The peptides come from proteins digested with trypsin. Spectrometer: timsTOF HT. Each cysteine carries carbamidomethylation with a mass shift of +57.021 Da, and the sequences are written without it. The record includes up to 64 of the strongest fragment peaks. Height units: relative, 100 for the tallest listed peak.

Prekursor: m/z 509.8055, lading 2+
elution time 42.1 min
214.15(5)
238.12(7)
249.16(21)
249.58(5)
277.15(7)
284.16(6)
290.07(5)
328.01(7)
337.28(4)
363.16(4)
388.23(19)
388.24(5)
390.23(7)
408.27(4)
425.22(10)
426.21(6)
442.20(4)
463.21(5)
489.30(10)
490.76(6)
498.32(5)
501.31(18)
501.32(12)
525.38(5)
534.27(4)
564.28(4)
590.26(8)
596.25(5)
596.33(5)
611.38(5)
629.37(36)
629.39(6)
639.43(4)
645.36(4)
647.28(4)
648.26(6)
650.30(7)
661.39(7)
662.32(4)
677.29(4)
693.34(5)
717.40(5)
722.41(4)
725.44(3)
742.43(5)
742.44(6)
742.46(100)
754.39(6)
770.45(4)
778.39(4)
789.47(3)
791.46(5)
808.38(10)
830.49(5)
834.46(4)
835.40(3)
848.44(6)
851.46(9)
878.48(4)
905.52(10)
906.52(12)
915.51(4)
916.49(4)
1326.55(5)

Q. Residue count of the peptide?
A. Residue count: 8.

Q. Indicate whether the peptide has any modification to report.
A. No, nothing to report.

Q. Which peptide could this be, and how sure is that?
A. LYIQLVNR (99%)

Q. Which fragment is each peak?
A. 388.23 = y3 +VNR | 501.31 = y4 +L | 629.37 = y5 +Q | 742.46 = y6 +I | 905.52 = y7 +Y | 277.15 = b2 +LY | 390.23 = b3 +I | 725.44 = y6-NH3 | 249.16 = a2

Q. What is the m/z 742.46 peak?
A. At m/z 742.46 the ion is y6, which denotes the last 6 residues (IQLVNR), charge 1+.